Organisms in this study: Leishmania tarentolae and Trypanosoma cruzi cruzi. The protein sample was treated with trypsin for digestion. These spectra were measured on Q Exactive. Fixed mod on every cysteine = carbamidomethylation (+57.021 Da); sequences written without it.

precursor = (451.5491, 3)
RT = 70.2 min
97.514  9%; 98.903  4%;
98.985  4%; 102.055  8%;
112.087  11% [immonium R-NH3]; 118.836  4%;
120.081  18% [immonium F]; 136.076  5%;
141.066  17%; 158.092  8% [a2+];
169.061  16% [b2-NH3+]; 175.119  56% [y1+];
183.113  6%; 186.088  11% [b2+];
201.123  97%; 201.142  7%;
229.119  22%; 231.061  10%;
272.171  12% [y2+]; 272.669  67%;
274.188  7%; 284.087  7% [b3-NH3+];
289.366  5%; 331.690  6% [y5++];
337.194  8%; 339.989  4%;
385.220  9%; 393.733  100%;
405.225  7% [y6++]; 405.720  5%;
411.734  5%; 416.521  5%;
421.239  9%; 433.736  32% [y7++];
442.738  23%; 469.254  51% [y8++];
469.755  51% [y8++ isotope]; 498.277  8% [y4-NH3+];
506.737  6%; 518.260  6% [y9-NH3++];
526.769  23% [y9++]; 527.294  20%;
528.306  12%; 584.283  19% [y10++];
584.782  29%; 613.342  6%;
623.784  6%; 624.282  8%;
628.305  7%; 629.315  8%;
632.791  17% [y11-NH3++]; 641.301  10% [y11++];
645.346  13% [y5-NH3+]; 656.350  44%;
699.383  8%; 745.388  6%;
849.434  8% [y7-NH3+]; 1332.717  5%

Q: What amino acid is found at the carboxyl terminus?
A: Arginine, written R.

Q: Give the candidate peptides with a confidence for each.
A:
1. ANDDAGFFSRPR | very strong, 99%